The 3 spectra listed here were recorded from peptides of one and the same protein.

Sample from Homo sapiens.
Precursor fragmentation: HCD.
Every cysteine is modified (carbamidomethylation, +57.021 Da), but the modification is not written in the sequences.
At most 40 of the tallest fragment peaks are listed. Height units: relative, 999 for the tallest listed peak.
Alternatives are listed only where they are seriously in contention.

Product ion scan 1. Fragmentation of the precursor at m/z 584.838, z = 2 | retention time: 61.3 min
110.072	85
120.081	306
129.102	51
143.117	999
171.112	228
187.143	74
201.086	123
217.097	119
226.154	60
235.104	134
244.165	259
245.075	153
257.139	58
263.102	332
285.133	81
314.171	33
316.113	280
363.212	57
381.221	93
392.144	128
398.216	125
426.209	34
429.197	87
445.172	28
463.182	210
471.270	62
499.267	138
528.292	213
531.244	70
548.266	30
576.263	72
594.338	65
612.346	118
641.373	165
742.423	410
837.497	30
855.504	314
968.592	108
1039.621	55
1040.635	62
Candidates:
- EAILTIFHPK, probability 99%
Labelled peaks: y2 = 244.17, y3 = 381.22, y5 = 641.37, y6 = 742.42, y7 = 855.50, y8 = 968.59, y9 = 1039.62, b2 = 201.09, b3 = 314.17, b5 = 528.29, y1-H2O = 129.10, y2-H2O = 226.15, y3-H2O = 363.21, y7-H2O = 837.50, int. IFH = 398.22, int. TIFH = 499.27, Imm-H = 110.07, Imm-F = 120.08

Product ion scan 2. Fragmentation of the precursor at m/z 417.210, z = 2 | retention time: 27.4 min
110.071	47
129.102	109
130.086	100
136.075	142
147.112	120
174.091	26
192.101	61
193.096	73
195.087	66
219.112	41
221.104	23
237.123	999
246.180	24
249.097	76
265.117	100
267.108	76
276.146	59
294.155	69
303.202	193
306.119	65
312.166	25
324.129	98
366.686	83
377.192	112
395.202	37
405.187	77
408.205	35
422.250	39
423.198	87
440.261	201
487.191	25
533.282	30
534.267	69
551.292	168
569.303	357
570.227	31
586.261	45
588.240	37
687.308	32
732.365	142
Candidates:
- TYEHGVK, probability 99%
Labelled peaks: y1 = 147.11, y2 = 246.18, y3 = 303.20, y4 = 440.26, y5 = 569.30, y6 = 732.37, y6^2+ = 366.69, b2 = 265.12, b5 = 588.24, b6 = 687.31, y1-H2O = 129.10, y1-NH3 = 130.09, y4-H2O = 422.25, y5-H2O = 551.29, b5-H2O = 570.23, a2 = 237.12, p-H2O^2+ = 408.21, int. HG = 195.09, int. EH-H2O = 249.10, int. EH = 267.11, int. HGV = 294.16, int. EHG-H2O = 306.12, int. EHG = 324.13, int. EHGV = 423.20, int. YEHG = 487.19, Imm-H = 110.07, Imm-Y = 136.08

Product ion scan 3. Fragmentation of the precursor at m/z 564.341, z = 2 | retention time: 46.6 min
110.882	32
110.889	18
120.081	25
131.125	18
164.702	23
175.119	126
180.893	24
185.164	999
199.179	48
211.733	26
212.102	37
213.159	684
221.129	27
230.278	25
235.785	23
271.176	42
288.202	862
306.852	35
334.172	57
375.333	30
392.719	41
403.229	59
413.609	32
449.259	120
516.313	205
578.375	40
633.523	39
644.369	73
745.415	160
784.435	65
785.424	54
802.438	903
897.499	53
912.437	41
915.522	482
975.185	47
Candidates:
- VLIGTQIDLR, probability 99%
Labelled peaks: y1 = 175.12, y2 = 288.20, y3 = 403.23, y4 = 516.31, y5 = 644.37, y6 = 745.42, y7 = 802.44, y8 = 915.52, b2 = 213.16, y2-NH3 = 271.18, y7-H2O = 784.44, y7-H2O^2+ = 392.72, y8-H2O^2+ = 449.26, a2 = 185.16

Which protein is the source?
Rho-related GTP-binding protein RhoJ (RHOJ, Q9H4E5).

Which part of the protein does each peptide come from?
VLIGTQIDLR (129-138), TYEHGVK (156-162), EAILTIFHPK (189-198).

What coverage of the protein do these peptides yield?
The peptides cover 27 of the 214 residues, i.e. 13%.